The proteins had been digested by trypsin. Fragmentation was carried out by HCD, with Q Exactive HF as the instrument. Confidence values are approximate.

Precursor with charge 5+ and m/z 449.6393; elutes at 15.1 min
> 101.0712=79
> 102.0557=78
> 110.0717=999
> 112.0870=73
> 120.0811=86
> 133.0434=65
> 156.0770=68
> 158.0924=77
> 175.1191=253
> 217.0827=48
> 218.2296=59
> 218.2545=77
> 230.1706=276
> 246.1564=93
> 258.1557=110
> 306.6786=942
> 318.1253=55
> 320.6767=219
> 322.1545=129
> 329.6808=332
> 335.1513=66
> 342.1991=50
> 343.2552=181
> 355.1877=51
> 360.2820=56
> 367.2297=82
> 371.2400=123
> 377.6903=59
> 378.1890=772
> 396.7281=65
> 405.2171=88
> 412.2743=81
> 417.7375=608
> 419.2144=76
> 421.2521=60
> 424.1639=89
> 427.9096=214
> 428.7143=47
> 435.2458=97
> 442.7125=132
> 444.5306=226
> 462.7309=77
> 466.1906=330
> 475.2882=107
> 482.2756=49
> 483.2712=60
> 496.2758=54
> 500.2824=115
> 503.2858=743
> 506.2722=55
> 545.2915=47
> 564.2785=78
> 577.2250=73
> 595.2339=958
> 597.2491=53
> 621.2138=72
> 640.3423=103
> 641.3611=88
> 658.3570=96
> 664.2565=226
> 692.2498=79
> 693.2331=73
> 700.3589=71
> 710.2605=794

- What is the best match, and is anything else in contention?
  * [TMT6plex]-HFGEHSK[TMT6plex]PSSQEIM[Oxidation]R (0.99)

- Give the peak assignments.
  175.1191: y1
322.1545: y2
564.2785: y4
367.2297: b1
700.3589: b4
419.2144: b5^2+
462.7309: b6^2+
641.3611: b7^2+
427.9096: b7^3+
158.0924: y1-NH3
258.1557: y2-CH4SO
371.2400: y3-CH4SO
500.2824: y4-CH4SO
101.0712: immonium Q
102.0557: immonium E
110.0717: immonium H
112.0870: immonium R-NH3
120.0811: immonium F
230.1706: tag ion